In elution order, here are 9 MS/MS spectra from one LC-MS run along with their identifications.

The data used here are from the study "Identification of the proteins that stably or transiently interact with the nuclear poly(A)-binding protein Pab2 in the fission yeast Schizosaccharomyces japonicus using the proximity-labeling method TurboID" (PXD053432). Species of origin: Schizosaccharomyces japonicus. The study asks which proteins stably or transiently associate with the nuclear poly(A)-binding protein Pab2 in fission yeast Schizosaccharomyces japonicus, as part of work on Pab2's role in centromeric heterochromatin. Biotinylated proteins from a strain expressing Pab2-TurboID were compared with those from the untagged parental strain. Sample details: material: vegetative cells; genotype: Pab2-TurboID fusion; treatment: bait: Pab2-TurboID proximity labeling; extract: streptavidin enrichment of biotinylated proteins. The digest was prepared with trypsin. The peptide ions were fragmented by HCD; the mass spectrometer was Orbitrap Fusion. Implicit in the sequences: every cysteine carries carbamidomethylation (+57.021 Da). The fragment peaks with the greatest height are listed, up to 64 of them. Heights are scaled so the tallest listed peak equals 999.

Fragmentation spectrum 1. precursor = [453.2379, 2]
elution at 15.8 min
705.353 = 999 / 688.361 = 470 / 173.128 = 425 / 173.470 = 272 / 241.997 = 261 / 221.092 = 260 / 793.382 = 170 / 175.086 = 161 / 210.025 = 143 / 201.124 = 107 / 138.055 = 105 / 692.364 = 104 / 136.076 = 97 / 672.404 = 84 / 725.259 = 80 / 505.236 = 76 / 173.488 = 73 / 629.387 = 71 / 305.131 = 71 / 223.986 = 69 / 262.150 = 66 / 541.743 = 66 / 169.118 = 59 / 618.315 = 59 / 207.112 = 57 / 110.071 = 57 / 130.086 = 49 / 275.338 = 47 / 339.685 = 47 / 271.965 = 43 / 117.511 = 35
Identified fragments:
* 173.128 = a2
* 201.124 = b2
* 262.150 = y2
* 505.236 = y4
* 618.315 = y5
* 705.353 = y6
Call: TVSLNESR - confident
Order taken from the database: T1-V2, N5-E6, S7-R8

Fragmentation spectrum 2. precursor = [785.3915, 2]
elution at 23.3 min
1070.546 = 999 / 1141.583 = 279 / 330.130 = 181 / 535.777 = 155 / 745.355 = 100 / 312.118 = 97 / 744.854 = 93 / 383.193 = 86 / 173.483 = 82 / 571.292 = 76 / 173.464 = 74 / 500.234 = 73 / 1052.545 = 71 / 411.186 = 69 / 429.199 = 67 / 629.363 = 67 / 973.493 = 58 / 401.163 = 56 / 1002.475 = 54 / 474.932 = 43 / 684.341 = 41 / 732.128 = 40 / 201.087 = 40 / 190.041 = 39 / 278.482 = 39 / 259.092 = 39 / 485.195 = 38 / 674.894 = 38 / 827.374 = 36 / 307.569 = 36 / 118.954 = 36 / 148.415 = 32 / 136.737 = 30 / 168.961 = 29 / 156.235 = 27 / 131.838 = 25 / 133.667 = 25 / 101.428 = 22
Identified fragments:
* 201.087 = EA internal
* 259.092 = b2
* 312.118 = b3-H2O
* 330.130 = b3
* 411.186 = b4-H2O
* 429.199 = b4
* 500.234 = b5
* 535.777 = y12^2+
* 571.292 = y13^2+
* 629.363 = y7
* 973.493 = y11
* 1052.545 = y12-H2O
* 1070.546 = y12
* 1141.583 = y13
Call: EEAVAPGTADVGAASPK - fairly confident
Order taken from the database: G7-D10, V11-K17

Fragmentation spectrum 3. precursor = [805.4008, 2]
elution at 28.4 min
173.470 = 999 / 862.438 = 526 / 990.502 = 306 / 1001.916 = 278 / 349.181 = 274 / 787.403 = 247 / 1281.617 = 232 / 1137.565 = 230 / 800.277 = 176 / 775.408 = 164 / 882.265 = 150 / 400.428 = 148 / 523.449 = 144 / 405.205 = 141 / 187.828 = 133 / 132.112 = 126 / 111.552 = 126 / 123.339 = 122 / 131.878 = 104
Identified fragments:
* 349.181 = y3
* 775.408 = y7
* 862.438 = y8
* 990.502 = y9
* 1137.565 = y10
* 1281.617 = y12
Call: LSQGSFQSGLQQSSR - fairly confident
Order taken from the database: L1-Q3, G4-S5, G9-Q12, S13-R15

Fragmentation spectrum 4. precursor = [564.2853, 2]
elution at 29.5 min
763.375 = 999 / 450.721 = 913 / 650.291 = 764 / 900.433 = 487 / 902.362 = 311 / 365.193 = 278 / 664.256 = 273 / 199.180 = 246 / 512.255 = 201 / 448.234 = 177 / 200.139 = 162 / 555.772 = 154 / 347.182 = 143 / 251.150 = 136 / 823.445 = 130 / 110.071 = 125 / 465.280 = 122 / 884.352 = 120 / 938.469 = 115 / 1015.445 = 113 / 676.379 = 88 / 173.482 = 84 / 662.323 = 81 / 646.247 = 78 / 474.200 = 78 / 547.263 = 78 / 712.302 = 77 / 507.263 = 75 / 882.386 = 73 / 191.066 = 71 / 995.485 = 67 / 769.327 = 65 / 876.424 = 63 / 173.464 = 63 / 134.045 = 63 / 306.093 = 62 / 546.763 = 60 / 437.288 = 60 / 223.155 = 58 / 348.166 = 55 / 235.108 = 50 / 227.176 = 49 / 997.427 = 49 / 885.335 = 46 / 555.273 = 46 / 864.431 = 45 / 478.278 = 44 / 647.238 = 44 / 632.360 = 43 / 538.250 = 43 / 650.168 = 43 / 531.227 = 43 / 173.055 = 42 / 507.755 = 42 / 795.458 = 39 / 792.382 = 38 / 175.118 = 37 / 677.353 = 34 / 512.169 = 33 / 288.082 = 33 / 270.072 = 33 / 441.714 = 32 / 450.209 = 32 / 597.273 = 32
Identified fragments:
* 110.071 = imm H
* 175.118 = y1
* 200.139 = a2
* 223.155 = LH-CO internal
* 251.150 = LH internal
* 347.182 = b3-H2O
* 348.166 = b3-NH3
* 365.193 = b3
* 441.714 = y7-H2O^2+
* 448.234 = y3
* 450.721 = y7^2+
* 478.278 = b4
* 507.263 = y8^2+
* 555.273 = precursor-H2O^2+
* 555.772 = precursor-NH3^2+
* 650.291 = y5
* 662.323 = b6-H2O
* 763.375 = y6
* 900.433 = y7
Call: NLHLSDCLR - confident
Order taken from the database: S5-D6, C7-L8

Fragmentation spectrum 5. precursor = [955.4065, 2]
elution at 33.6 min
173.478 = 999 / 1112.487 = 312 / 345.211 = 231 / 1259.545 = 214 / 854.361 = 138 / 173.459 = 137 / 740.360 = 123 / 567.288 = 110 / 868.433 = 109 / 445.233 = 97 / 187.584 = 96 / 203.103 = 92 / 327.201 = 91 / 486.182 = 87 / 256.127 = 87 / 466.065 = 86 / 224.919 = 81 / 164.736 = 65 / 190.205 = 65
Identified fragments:
* 203.103 = b2
* 256.127 = b3-H2O
* 327.201 = y3-H2O
* 345.211 = y3
* 486.182 = b5-H2O
* 740.360 = y6
* 854.361 = y14^2+
* 1112.487 = y9
* 1259.545 = y10
Call: TTADDFFDEQEEHPTK - fairly confident
Order taken from the database: A3-F6, D8-Q10, E11-H13, P14-K16

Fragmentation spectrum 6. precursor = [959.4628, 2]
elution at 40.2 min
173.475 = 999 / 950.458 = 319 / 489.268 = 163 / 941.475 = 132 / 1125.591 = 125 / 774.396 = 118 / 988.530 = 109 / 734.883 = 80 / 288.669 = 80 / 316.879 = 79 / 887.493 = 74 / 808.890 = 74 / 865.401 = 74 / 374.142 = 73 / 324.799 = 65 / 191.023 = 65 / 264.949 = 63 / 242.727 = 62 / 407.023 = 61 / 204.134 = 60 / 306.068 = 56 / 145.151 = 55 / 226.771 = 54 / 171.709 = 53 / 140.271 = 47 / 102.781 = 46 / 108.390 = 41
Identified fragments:
* 204.134 = y2
* 489.268 = y5
* 774.396 = y8
* 887.493 = y9
* 950.458 = precursor-H2O^2+
* 988.530 = y10
* 1125.591 = y11
Call: GTGSFVDEHTIAVDGLDGK - fairly confident
Order taken from the database: G1-E8, A12-D14, G15-D17, G18-K19

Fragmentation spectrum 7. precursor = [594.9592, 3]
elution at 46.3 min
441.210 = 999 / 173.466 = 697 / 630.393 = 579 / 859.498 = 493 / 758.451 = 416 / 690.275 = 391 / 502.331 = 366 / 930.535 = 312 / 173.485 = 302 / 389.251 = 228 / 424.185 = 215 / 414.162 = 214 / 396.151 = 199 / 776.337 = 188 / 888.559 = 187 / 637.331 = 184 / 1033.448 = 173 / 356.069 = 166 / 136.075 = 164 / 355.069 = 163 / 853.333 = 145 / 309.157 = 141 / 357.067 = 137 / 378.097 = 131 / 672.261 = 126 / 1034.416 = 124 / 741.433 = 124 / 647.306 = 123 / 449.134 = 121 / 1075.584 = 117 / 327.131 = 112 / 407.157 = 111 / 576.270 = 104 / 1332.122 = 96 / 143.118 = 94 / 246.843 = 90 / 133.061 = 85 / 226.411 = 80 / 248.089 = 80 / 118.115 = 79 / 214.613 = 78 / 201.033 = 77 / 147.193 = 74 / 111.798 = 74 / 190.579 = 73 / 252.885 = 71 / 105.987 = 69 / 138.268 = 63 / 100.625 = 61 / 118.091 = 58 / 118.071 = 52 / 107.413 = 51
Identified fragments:
* 136.075 = imm Y
* 143.118 = a2
* 378.097 = M(+15.99)DD internal
* 389.251 = y3
* 449.134 = M(+15.99)DDA internal
* 502.331 = y4
* 630.393 = y5
* 672.261 = b7-H2O
* 690.275 = b7
* 758.451 = y6
* 853.333 = b8
* 859.498 = y7
* 930.535 = y8
* 1075.584 = y9-H2O
Call: GLM(+15.99)DDAAYATQQLTLR - fairly confident
Order taken from the database: G1-A7, T14-R16

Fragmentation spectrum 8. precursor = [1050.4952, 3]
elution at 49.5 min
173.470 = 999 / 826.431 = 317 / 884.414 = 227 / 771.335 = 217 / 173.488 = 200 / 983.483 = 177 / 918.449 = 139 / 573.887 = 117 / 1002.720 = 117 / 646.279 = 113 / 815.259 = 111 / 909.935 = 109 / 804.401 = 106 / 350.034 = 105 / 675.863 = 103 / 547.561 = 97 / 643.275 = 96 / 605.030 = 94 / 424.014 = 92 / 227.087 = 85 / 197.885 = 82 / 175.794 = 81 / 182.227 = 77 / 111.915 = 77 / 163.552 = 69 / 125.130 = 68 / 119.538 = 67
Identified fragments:
* 643.275 = y5
* 771.335 = y6
* 804.401 = b15^2+
* 826.431 = b8
* 884.414 = y7
* 909.935 = b17-NH3^2+
* 918.449 = b17^2+
* 983.483 = y8
Call: KAEPVETAPAENLQEEVDSEVLQEM(+15.99)YGK - fairly confident
Order taken from the database: K1-A8, P9-E15, E16-V17, D18-E20, E24-K28

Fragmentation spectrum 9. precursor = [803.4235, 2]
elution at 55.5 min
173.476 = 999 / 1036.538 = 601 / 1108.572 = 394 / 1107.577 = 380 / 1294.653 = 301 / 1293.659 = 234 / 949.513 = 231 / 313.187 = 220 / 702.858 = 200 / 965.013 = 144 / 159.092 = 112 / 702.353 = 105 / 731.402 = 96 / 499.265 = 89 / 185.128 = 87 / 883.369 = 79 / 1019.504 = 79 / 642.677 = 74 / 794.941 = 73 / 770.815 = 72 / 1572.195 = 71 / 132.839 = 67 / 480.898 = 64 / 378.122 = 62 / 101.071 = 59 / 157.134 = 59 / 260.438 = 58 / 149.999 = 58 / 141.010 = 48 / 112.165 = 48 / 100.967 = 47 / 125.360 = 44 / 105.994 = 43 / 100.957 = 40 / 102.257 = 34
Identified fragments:
* 101.071 = imm Q
* 157.134 = a2
* 159.092 = imm W
* 185.128 = b2
* 313.187 = b3
* 499.265 = b4
* 702.353 = y12-H2O^2+
* 731.402 = y6
* 949.513 = y8
* 1019.504 = y9-NH3
* 1036.538 = y9
* 1107.577 = y10
* 1108.572 = y10 isotope
* 1293.659 = y11
* 1294.653 = y11 isotope
Call: ALQWASFANSELIR - fairly confident
Order taken from the database: A1-L2, F7-A8, N9-R14